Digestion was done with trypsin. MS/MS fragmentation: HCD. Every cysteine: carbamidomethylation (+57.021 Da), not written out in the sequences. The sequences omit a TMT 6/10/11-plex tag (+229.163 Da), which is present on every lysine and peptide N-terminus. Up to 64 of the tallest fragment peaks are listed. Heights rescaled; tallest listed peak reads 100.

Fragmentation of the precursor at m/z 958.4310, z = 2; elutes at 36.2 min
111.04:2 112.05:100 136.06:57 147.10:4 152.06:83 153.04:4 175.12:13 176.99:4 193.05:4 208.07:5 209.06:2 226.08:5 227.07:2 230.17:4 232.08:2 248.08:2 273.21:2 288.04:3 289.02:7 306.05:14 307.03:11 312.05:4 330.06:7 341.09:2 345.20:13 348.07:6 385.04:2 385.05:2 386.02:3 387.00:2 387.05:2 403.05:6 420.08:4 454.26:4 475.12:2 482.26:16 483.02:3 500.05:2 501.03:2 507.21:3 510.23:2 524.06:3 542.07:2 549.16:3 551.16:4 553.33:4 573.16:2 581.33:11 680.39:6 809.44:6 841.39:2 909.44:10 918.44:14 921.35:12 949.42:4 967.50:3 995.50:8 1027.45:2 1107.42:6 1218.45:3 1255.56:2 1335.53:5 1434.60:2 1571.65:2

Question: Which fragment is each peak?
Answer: 175.12 [y1]; 510.23 [y4]; 921.35 [y7]; 1107.42 [y9]; 1335.53 [y11]; 1434.60 [y12]; 1571.65 [y13]; 345.20 [b1]; 482.26 [b2]; 581.33 [b3]; 680.39 [b4]; 809.44 [b5]; 995.50 [b7]; 1218.45 [y10-H2O]; 454.26 [a2]; 553.33 [a3]; 967.50 [a7]; 909.44 [precursor-H3PO4++]; 949.42 [precursor-H2O++]; 230.17 [tag ion]

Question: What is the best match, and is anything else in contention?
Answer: DHVVEGEPY[Phospho]AGYDR
Confidence in the match: 0.90
Other possibilities: DHVVEGEPYAGY[Phospho]DR [0.10]

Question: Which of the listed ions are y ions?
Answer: y1, y4, y7, y9, y11, y12 and y13.

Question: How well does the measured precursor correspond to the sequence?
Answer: Referenced to the computed m/z of 958.4249, the error is +6.4 ppm.

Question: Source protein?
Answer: Glycosaminoglycan xylosylkinase (FAM20B, O75063), residues 130 to 143.

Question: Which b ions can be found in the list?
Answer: b1, b2, b3, b4, b5 and b7.